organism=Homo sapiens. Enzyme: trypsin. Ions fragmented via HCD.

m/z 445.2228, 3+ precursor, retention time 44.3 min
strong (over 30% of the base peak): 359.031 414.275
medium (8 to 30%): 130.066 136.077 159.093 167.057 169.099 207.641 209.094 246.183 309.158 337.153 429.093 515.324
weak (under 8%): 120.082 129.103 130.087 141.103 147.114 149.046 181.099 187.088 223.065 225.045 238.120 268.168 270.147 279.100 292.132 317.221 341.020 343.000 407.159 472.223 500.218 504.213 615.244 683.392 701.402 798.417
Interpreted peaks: y(1) (147.11); y(2) (246.18); y(3) (317.22); y(4) (414.28); y(4)^2 (207.64); y(5) (515.32); y(6) (701.40); y(1)-H2O (129.10); y(1)-NH3 (130.09); y(6)-H2O (683.39); y(7)-H2O (798.42); b(2)-H2O (209.09); b(4)-H2O (337.15); b(5)-H2O (500.22); b(6)-H2O (615.24); internal-PAV (268.17); internal-TPA (270.15); internal-GAY (292.13); internal-GAYD (407.16); internal-PGAYD (504.21); Y immonium (136.08); W immonium (159.09)
Rank 1: EPGAYDWTPAVK - 99%
PTMs: none | Chemical formula: C62H88N14O19 | Monoisotopic mass: 1332.6350 Da | Error: +8.7 ppm | Cleavages seen: 6 of 11 | Taxon: Homo sapiens | Neutral mass: 1332.647 Da | Order not fixed by the main ion series: E1-D6